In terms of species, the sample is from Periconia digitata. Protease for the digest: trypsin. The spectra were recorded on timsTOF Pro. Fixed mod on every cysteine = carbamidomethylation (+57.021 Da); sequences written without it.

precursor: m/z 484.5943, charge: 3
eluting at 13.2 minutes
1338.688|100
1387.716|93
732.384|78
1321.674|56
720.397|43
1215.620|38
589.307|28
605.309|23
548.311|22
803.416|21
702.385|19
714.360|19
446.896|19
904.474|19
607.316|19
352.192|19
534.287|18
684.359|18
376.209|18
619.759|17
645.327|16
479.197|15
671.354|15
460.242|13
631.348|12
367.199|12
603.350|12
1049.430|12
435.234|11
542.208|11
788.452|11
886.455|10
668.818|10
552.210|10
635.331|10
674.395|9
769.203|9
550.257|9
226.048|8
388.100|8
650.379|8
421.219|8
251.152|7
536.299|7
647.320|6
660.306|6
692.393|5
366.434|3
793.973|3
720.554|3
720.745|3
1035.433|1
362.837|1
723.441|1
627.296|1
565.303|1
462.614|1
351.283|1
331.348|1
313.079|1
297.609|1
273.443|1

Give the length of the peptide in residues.
15 amino acid residues.

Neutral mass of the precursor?
1450.761 Da, from (m/z − 1.00728) × 3.

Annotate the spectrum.
376.209 -> y4, 534.287 -> y6 +AS, 635.331 -> y7 +T, 732.384 -> y8 +P, 803.416 -> y9 +A, 904.474 -> y10 +T, 1338.688 -> y14, 435.234 -> b4, 548.311 -> b5 +L, 720.397 -> b7 +TA, 714.360 -> y8-H2O, 886.455 -> y10-H2O, 1321.674 -> y14-NH3, 631.348 -> b6-H2O, 702.385 -> b7-H2O, 607.316 -> int. PSHLTA

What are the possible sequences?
{"LPSHLTAPTASSAAK": "secure, 99%"}

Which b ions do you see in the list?
b4, b5 and b7.

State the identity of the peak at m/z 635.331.
m/z: 635.331 | Ion: y7 | Description: the last 7 residues (TASSAAK), charge 1+

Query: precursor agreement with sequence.
Computed m/z 484.5999, giving -11.6 ppm error.

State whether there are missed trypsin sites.
None present.